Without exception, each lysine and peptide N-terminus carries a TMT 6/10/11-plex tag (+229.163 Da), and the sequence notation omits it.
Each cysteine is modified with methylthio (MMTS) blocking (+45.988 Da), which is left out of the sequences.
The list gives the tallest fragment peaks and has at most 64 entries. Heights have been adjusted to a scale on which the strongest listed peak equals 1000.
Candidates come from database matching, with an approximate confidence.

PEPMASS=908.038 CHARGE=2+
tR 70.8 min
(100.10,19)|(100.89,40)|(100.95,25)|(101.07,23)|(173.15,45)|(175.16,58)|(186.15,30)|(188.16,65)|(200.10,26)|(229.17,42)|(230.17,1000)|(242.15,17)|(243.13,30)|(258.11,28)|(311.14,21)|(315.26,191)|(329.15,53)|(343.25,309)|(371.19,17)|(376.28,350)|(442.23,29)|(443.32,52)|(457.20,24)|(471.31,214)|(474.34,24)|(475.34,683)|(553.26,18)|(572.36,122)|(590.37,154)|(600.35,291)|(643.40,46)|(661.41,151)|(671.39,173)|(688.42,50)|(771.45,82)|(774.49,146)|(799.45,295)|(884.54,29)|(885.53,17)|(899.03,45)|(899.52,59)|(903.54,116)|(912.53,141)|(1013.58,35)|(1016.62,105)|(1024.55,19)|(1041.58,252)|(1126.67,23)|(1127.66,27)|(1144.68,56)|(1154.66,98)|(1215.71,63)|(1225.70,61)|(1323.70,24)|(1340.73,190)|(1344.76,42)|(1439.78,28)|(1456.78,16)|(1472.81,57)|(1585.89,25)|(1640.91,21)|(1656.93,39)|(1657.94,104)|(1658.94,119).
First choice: LQEAQLELADVK
Reliability: secure, 99%
Matched intensity: 89%; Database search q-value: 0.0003; Species: Oryctolagus cuniculus; Order not shown by the fragments: none
Fragment annotation: 101.07 immonium Q, 200.10 int. AQ, 230.17 cleaved tag, 242.15 int. QL, 243.13 int. LE, 258.11 int. QE, 311.14 int. QEA-H2O, 315.26 a1, 329.15 int. QEA, 343.25 b1, 371.19 int. QLE, 376.28 y1, 442.23 int. EAQL, 443.32 a2, 457.20 int. QEAQ, 471.31 b2, 475.34 y2, 572.36 a3, 590.37 y3, 600.35 b3, 643.40 y4-H2O, 661.41 y4, 671.39 b4, 771.45 a5, 774.49 y5, 799.45 b5, 884.54 a6, 885.53 y6-H2O, 899.03 precursor-H2O++, 899.52 precursor-NH3++, 903.54 y6, 912.53 b6, 1013.58 a7, 1016.62 y7, 1024.55 b7-NH3, 1041.58 b7, 1126.67 y8-H2O, 1127.66 y8-NH3, 1144.68 y8, 1154.66 b8, 1215.71 y9, 1225.70 b9, 1323.70 b10-NH3, 1340.73 b10, 1344.76 y10, 1439.78 b11, 1472.81 y11

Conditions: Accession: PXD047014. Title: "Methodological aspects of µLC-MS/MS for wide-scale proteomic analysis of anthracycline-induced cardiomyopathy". The sample was prepared from Oryctolagus cuniculus. Recorded for this sample: strain: New Zealand White; material: left ventricular myocardium; tmt channels: daunorubicin-treated and saline control, 3 animals each. Digestion enzyme: trypsin. Fragmentation was carried out by HCD, with Q Exactive as the instrument.